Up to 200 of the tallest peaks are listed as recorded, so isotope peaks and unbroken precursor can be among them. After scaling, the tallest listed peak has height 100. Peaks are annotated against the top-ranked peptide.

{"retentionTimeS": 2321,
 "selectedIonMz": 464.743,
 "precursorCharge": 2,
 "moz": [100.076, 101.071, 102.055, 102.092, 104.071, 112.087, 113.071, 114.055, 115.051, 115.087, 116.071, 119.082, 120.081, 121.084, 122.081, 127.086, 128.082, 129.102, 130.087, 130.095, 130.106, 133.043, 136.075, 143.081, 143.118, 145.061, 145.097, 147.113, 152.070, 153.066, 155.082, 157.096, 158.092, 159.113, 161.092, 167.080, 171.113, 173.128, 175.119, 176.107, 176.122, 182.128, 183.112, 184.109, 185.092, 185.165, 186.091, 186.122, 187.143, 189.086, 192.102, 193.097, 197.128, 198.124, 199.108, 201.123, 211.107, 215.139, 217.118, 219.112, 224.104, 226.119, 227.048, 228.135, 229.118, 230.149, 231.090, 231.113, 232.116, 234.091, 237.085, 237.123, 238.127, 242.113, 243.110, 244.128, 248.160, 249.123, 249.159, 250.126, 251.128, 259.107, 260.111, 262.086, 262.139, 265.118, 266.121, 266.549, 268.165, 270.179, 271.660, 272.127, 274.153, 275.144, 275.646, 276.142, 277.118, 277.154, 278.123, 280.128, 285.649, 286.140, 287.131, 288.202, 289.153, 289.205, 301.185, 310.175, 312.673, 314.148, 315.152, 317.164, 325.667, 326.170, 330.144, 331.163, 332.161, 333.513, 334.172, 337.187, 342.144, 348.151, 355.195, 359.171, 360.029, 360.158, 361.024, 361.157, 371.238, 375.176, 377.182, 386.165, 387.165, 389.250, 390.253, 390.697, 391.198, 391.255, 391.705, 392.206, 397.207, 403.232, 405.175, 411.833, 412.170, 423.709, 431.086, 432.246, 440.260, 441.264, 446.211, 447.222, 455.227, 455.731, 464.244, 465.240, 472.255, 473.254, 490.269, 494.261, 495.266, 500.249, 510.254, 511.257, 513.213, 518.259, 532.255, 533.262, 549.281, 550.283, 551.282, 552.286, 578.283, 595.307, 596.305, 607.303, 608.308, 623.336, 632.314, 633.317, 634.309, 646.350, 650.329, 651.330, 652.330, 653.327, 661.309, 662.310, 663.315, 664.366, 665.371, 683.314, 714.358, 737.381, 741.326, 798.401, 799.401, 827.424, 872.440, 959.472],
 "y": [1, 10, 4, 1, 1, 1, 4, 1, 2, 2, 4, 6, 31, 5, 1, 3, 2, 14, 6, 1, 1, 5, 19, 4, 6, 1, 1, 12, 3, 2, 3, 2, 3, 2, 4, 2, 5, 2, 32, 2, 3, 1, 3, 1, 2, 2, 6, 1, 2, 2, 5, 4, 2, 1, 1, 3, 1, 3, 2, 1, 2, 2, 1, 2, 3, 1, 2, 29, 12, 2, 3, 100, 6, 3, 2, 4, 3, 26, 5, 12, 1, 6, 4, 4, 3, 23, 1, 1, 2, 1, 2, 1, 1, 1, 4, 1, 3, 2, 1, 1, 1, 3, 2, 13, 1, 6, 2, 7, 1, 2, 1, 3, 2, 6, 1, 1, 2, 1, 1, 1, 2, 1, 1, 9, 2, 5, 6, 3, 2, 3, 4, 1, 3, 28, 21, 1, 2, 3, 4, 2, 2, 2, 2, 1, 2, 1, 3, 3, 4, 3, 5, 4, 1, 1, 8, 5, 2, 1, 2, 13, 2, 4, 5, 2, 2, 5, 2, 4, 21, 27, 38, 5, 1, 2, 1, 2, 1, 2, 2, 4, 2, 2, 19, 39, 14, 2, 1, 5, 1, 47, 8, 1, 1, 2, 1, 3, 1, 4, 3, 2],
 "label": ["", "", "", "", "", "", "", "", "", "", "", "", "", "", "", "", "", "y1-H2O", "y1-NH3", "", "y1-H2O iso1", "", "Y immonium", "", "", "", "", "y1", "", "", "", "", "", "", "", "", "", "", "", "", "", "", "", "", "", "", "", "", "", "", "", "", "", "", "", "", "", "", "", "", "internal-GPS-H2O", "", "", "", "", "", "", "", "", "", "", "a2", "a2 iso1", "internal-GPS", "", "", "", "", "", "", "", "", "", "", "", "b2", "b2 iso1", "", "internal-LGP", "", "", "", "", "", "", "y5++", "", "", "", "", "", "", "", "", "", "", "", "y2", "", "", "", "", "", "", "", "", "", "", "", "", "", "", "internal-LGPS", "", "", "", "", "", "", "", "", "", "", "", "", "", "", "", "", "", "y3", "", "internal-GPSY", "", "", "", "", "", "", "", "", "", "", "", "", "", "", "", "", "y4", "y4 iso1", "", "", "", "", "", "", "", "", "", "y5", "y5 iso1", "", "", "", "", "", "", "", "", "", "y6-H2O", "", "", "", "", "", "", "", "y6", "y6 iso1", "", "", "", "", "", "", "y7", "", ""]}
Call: TYLGPSYK (firm)
Modifications: none | Formula: C44H65N9O13 | Calculated mass: 927.4702 Da | Share of listed intensity explained: 30% | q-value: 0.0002 | Taxon: Marchantia polymorpha | Precursor neutral mass: 927.471 Da | Order not fixed by the main ion series: none

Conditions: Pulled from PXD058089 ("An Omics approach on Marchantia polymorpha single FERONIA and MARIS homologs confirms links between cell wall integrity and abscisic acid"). The sample analysed here came from Marchantia polymorpha. The sample: run type: fraction series; material: thallus with rhizoids; pooled conditions: Tak-1, Tak-2, Mpfer-1, Mpmri-1; extract: strong cation exchange fractionation; fraction: SCX fraction 6. The sample was digested using trypsin. The measurements used Q Exactive Plus as the mass spectrometer and HCD for fragmentation.